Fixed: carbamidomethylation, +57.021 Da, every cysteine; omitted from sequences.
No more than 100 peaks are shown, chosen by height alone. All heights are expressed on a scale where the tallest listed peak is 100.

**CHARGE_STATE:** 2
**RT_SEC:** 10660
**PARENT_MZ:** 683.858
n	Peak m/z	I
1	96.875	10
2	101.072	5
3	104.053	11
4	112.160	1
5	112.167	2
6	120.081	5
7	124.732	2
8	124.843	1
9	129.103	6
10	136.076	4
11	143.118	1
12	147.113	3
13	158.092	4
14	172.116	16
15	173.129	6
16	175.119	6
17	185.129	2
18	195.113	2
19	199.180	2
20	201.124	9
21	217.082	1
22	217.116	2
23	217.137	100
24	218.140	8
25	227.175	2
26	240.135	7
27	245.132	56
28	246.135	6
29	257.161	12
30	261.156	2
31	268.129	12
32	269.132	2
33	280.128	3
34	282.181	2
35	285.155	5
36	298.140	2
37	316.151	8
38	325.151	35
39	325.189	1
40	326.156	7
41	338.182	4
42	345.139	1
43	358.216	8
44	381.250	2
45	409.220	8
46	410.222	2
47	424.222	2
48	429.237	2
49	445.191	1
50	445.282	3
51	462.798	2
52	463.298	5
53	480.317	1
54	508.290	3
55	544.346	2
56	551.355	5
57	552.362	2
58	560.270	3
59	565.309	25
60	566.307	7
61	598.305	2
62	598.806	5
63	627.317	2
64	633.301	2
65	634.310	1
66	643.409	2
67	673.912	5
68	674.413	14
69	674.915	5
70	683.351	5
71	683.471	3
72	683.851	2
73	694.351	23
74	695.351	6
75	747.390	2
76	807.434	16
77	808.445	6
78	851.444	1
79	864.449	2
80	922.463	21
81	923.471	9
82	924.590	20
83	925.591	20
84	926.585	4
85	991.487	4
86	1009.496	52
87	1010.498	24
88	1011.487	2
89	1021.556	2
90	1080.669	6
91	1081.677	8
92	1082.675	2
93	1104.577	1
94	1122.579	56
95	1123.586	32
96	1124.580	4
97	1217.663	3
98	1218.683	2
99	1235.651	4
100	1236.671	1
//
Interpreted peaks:
M immonium	104.053
Y immonium	136.076
y1-NH3	158.092
LS-CO internal	173.129
y1	175.119
IL-CO internal	199.180
LS internal	201.124
a2	217.137
a2 13C	218.140
IL internal	227.175
b2	245.132
b2 13C	246.135
LSD-H2O internal	298.140
LSD internal	316.151
y2	338.182
b3	358.216
y3	409.220
y3 13C	410.222
ILSD internal	429.237
SDLE internal	445.191
y4	508.290
b5	560.270
y5	565.309
y5 13C	566.307
p++	683.851
y6	694.351
y6 13C	695.351
y7	807.434
y8	922.463
y8 13C	923.471
y9-H2O	991.487
y9	1009.496
y9 13C	1010.498
y10-H2O	1104.577
y10	1122.579
y10 13C	1123.586
y10 13C2	1124.580
y11-H2O	1217.663
Top hit: MILSDLEGVAYR - firm, 99%
PTMs: none; Elemental formula: C60H99N15O19S; Cleavages seen: 10 of 11; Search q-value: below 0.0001; Observed mass: 1365.701 Da

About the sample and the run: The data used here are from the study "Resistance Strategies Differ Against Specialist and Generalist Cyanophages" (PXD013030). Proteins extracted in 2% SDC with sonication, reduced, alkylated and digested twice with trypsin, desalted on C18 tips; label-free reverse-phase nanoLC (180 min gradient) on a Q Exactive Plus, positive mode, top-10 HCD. Recorded for this sample: organism: Synechococcus; treatment: cyanophage infection. Proteolytic enzyme: trypsin. The fragments were produced by HCD.